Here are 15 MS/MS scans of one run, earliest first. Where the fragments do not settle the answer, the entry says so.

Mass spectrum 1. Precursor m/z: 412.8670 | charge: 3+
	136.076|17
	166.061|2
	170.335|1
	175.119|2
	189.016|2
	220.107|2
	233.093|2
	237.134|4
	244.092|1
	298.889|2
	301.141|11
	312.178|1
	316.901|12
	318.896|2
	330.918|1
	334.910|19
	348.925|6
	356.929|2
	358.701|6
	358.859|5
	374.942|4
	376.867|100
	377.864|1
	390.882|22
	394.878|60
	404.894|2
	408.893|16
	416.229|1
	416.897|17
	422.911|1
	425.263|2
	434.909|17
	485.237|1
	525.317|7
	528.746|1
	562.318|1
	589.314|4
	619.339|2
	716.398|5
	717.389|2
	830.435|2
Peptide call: YNENPGHLHR, 90%
Assignments: immonium Y = 136.076, y6++ = 358.701, y6 = 716.398, y5 = 619.339, y1 = 175.119, y3 = 425.263, y7 = 830.435, y4 = 562.318, y2 = 312.178, y9-NH3++ = 528.746

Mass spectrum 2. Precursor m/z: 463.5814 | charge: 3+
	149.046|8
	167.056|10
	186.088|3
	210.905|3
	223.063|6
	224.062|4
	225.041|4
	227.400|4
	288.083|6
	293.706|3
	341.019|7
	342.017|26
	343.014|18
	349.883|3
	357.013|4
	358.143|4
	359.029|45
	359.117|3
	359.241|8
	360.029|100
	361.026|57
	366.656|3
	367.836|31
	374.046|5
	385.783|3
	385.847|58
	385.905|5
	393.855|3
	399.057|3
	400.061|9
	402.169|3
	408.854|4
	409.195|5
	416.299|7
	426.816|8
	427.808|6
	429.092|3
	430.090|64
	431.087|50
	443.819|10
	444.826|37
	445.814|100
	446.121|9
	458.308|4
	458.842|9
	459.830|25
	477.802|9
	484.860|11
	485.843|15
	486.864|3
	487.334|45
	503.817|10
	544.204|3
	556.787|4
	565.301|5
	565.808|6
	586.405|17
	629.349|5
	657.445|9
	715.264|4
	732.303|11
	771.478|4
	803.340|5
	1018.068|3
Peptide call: MKDGDANAVALRK, 90%
Assignments: y4 = 487.334, y5 = 586.405, b7 = 732.303, y6 = 657.445, y3 = 416.299, y11++ isotope = 565.808, y11++ = 565.301, y12++ = 629.349, b8 = 803.340, y11-NH3++ = 556.787, b3-NH3 = 358.143, y7 = 771.478, b7-NH3 = 715.264, y5++ = 293.706, b7++ = 366.656, b8++ = 402.169

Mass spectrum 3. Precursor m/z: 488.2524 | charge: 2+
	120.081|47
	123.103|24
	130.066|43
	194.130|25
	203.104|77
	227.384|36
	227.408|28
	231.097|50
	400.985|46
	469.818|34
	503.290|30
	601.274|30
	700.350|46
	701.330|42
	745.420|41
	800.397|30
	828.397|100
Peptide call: TELEGAVEK, 95%
Assignments: a2 = 203.104, b2 = 231.097, b7 = 700.350, y7 = 745.420, b6 = 601.274, y5 = 503.290

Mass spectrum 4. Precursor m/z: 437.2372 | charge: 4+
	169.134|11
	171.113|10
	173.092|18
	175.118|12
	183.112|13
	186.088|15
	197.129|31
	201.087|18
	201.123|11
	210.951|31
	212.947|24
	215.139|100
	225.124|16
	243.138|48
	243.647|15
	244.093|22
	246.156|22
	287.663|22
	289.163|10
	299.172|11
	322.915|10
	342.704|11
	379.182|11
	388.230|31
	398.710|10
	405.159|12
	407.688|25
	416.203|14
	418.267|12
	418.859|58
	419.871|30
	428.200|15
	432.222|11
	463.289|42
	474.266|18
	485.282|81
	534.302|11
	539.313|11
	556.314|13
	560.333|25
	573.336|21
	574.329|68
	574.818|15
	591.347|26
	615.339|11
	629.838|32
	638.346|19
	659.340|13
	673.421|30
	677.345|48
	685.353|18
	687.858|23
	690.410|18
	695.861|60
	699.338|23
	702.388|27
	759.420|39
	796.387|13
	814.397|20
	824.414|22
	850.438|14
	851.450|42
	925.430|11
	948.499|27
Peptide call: LELDQAKEEVQSTKK, 99%
Assignments: a2 = 215.139, y10++ = 574.329, y12++ = 695.861, b2 = 243.138, y4 = 463.289, y11-NH3++ = 629.838, y8 = 948.499, y5 = 591.347, y5-NH3++ = 287.663, y5-H2O = 573.336, y11++ = 638.346, y6 = 690.410, b2-H2O = 225.124

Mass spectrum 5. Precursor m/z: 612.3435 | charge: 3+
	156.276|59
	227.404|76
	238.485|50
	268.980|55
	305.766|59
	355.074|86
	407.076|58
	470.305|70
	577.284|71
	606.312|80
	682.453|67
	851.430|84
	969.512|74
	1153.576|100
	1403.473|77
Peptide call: VIKEVIPSSYLDDKTK, 60%; or something else, 40%
Assignments: y10 = 1153.576, y5 = 606.312, b4 = 470.305, b6 = 682.453

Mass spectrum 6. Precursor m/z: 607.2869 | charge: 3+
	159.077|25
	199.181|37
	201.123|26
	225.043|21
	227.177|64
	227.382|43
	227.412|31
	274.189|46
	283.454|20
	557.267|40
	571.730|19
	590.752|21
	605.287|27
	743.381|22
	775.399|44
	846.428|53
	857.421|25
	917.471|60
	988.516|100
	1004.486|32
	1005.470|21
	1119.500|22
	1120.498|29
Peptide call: TGNSLDIDFNSVHSGEK, 90%
Assignments: y5 = 557.267, y9 = 1004.486, y10 isotope = 1120.498, b2 = 159.077, y8 = 857.421, y10 = 1119.500, y7 = 743.381
Another precursor seems to contribute: ILAAAGISEDVR, charge 2, m/z 607.84; its peaks: b2 = 227.177, y2 = 274.189, y5 = 605.287, y7 = 775.399, y9 = 917.471, y10 = 988.516

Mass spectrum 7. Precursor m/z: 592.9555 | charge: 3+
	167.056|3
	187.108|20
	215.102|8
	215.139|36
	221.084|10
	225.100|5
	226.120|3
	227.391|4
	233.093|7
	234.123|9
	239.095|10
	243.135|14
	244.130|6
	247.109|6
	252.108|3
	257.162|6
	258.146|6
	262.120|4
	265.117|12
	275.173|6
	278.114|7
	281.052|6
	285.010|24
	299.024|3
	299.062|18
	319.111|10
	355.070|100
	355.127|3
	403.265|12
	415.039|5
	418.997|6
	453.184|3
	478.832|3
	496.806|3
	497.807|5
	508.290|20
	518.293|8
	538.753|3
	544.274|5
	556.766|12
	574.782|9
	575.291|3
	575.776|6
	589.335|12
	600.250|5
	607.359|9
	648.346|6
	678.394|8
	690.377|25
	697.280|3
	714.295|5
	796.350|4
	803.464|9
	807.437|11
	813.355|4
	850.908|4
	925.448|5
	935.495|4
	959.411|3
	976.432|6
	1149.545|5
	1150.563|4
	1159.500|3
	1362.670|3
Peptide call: DVEGVNNNGAEAVGLYR, 90%
Assignments: a2 = 187.108, y4 = 508.290, y7 = 807.437, y5 = 607.359, y6 = 678.394, b2 = 215.102, y9 = 935.495

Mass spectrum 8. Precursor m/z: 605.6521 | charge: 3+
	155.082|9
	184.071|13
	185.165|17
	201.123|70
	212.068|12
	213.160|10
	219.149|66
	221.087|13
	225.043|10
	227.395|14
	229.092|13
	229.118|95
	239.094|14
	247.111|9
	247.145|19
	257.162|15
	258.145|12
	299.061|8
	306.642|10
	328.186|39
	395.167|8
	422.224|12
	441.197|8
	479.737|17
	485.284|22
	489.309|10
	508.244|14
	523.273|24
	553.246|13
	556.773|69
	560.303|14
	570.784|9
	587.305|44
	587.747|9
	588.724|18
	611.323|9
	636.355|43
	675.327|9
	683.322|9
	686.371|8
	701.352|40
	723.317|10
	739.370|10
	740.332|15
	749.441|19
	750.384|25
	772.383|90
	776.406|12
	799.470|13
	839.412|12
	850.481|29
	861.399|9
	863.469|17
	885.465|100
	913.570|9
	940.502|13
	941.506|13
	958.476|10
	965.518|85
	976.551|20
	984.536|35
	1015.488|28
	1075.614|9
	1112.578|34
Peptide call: NNPSAQQVLLNM[Oxidation]TIQK, 90%
Assignments: y6 = 750.384, y8 = 976.551, y7 = 863.469, b7 = 740.332, y2-H2O = 257.162, y7-CH4SO = 799.470, b2 = 229.092, b8 = 839.412, b2-NH3 = 212.068, y2-NH3 = 258.145, y4 = 489.309, b7-NH3 = 723.317, y9 = 1075.614, b4-H2O = 395.167

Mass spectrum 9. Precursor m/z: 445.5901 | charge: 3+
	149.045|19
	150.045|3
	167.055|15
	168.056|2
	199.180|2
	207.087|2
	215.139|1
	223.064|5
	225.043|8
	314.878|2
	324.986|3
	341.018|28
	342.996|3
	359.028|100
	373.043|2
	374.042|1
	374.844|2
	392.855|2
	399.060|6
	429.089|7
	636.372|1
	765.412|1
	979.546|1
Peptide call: ILETLEFDKVK, 90%
Assignments: a2 = 199.180, y6 = 765.412, y5 = 636.372, y8 = 979.546

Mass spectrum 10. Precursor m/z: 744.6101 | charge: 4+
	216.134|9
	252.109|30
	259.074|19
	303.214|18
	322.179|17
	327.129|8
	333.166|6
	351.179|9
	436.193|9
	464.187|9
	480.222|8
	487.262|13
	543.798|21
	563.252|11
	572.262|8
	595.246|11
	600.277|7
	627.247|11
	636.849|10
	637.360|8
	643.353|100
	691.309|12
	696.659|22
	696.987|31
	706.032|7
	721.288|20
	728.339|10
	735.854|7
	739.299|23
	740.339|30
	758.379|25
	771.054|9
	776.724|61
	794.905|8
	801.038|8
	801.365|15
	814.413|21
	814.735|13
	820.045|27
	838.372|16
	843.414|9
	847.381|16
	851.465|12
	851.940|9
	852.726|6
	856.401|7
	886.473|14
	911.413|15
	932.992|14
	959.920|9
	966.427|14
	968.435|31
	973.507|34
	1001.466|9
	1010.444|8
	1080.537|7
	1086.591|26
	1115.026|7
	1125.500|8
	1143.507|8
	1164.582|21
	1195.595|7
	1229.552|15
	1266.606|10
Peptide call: QM[Oxidation]VEFNGLGHSAAIHTADEELTKEFGK, 60%; or something else, 40%
Assignments: b2-NH3 = 259.074, y11 = 1266.606, b21-NH3++ = 1125.500, y9 = 1080.537, y10 = 1195.595

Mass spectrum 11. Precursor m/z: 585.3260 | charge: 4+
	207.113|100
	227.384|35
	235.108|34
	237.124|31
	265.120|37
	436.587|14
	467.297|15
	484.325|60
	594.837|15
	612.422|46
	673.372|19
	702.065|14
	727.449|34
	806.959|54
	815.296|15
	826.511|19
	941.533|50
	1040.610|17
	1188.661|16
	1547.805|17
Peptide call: AYTYVKPGLASFVDVDKPVIR, 90%
Assignments: a2 = 207.113, y4 = 484.325, y15++ = 806.959, y8 = 941.533, y5 = 612.422, internal YT = 265.120, b2 = 235.108, y6 = 727.449, internal YT-CO = 237.124, y7 = 826.511, y12++ = 673.372, y9 = 1040.610, y4-NH3 = 467.297, y19+++ = 702.065

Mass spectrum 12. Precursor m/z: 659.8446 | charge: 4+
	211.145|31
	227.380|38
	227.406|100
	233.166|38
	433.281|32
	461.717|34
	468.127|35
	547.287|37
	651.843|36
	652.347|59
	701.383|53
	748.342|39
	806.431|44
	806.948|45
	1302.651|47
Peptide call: FIETVGTYNPLVAENQVTLKEDR, 60%; or something else, 40%
Assignments: y12++ = 701.383, y11 = 1302.651, y14++ = 806.431, a2 = 233.166, y4 = 547.287, y11++ = 651.843

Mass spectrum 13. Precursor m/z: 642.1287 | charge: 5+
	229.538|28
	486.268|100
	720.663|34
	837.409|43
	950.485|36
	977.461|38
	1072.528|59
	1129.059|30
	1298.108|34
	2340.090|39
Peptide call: LDFILVTHTHSDHIGNVDELLSTYPVDR, 60%; or something else, 40%
Assignments: y4 = 486.268, b19++ = 1072.528, y7 = 837.409, y8 = 950.485, b20++ = 1129.059

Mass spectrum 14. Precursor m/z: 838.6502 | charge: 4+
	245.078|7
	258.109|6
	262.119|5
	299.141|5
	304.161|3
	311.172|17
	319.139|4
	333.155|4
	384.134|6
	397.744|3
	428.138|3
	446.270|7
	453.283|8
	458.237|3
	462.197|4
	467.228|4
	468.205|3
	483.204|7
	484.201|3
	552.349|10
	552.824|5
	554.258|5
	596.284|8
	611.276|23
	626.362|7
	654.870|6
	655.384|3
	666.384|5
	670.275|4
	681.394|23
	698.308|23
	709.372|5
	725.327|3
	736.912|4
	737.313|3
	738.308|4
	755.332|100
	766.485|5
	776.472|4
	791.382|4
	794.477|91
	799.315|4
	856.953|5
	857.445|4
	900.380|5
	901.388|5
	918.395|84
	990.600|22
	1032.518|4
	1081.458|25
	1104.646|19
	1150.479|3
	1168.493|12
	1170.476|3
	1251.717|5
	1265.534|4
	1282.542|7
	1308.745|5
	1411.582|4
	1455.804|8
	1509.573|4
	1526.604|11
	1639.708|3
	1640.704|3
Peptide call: KGPAVVEIPVNFGFQEIDENSYYGSGSYER, 99%
Assignments: y7 = 755.332, b8 = 794.477, y8 = 918.395, y9 = 1081.458, y6 = 698.308, b7 = 681.394, y5 = 611.276, b10 = 990.600, b11 = 1104.646, internal PVN = 311.172, y10 = 1168.493, y13 = 1526.604, b6 = 552.349, b5 = 453.283, b14 = 1455.804, y11 = 1282.542, internal DE = 245.078, b9++ = 446.270, b12++ = 626.362, internal QE = 258.109, b13++ = 654.870, b12 = 1251.717, b16++ = 856.953, y8-H2O = 900.380, y8-H2O isotope = 901.388, b13 = 1308.745, y4 = 554.258, a8 = 766.485, internal NF = 262.119, b11++ = 552.824, y12 = 1411.582, internal GFQE = 462.197, y7-NH3 = 738.308, y3 = 467.228, internal NFG = 319.139, b8-H2O = 776.472, y13-NH3 = 1509.573, internal GFQ = 333.155, y14 isotope = 1640.704, y14 = 1639.708, b8++ = 397.744, y2 = 304.161, y10-H2O = 1150.479, internal PVNF = 458.237, y7-H2O = 737.313

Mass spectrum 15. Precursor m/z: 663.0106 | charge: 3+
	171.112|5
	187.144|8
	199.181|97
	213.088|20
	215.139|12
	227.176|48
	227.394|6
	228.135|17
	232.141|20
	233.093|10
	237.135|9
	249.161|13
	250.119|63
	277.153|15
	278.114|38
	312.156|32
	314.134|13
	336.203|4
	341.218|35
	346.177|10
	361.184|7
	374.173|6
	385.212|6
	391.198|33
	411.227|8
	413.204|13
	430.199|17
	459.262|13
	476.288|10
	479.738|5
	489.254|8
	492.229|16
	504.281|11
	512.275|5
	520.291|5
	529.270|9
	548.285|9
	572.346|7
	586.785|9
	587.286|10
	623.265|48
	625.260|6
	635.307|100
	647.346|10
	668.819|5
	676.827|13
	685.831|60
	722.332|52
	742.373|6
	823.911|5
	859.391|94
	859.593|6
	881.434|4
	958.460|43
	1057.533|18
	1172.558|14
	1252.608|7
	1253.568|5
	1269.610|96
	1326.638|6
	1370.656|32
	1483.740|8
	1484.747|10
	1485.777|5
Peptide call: LLNYITPDVVHVMMEGR, 99%
Assignments: y11++ = 635.307, a2 = 199.181, y11 = 1269.610, y7 = 859.391, internal NY-CO = 250.119, y12++ = 685.831, y6 = 722.332, y5 = 623.265, b2 = 227.176, y8 = 958.460, internal NY = 278.114, b3 = 341.218, internal LNY = 391.198, internal PDV = 312.156, y12 = 1370.656, internal PD = 213.088, y2 = 232.141, y9 = 1057.533, internal LN = 228.135, y7++ = 430.199, y4 = 492.229, internal YI = 277.153, y10 = 1172.558, internal YI-CO = 249.161, internal TPDV = 413.204, y12-H2O++ = 676.827, internal TPD = 314.134, internal IT = 215.139, b4 = 504.281, a4 = 476.288, y13 isotope = 1484.747, y10++ isotope = 587.286, y9++ = 529.270, y10++ = 586.785, internal VH = 237.135, internal PDVVH = 548.285, internal PDVV = 411.227, internal IT-CO = 187.144, y13 = 1483.740, y3 = 361.184, y13++ = 742.373, y14++ = 823.911, y8++ = 479.738, internal VVH = 336.203

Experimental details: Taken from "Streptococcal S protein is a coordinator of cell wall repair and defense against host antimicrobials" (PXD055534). The sample was sourced from Streptococcus pneumoniae D39. The study examines how the conserved streptococcal S protein (Ess) coordinates cell wall repair and modification in Streptococcus pneumoniae. Proteins interacting with the S protein were identified by GFP-Trap pull-down of a GFP-Ess fusion strain compared with a strain expressing GFP alone as a negative control, followed by LC-MS/MS. Recorded for this sample: strain: D39; material: cell lysate; medium: C+Y medium; time: exponential phase (OD600 0.2); extract: GFP-Trap pull-down. Enzyme used for proteolysis: trypsin. Spectrometer: Orbitrap Exploris 480.